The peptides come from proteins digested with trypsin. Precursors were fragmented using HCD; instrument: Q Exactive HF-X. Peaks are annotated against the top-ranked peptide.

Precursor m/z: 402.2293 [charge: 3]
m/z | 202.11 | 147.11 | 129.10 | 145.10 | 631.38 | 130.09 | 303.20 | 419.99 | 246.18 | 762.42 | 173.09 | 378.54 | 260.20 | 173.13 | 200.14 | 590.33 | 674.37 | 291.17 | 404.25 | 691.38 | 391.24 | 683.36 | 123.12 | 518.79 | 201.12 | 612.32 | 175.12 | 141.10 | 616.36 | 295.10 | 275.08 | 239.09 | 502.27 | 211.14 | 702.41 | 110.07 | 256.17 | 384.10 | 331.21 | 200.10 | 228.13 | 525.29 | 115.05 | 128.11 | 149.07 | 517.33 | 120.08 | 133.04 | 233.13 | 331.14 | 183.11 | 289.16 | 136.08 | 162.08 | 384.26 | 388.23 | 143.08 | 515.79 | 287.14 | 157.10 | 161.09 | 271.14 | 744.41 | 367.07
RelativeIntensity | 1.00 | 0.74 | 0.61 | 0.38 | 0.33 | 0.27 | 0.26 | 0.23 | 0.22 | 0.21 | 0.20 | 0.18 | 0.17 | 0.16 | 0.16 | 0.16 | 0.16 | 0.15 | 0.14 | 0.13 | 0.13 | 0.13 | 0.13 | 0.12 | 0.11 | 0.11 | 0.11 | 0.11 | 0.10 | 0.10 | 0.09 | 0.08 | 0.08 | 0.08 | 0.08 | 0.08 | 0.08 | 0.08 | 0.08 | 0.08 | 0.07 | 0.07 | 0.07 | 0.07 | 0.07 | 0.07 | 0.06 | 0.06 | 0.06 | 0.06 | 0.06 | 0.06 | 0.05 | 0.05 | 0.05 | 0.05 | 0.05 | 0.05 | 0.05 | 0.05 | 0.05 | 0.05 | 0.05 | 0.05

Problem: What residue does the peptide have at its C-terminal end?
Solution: Residue: lysine (K).

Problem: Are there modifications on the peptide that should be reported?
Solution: Yes, modified as follows: a diglycine remnant of ubiquitin on K3.

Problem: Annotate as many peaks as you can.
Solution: 147.11 (y1), 260.20 (y2), 391.24 (y3), 590.33 (y5), 691.38 (y6), 762.42 (y7), 201.12 (b2), 129.10 (y1-H2O), 130.09 (y1-NH3), 502.27 (y4-NH3), 744.41 (y7-H2O), 183.11 (b2-H2O), 173.13 (a2), 331.14 (internal AQM)

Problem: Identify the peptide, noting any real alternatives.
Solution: VTK[+114.0429]ATAQMLK
Posterior probability: 0.99
Probable co-eluting peptide: MC[+57.0215]NLASHVNR/3 at m/z 401.19, with 175.12 (y1), 289.16 (y2), 388.23 (y3), 525.29 (y4), 612.32 (y5), 683.36 (y6)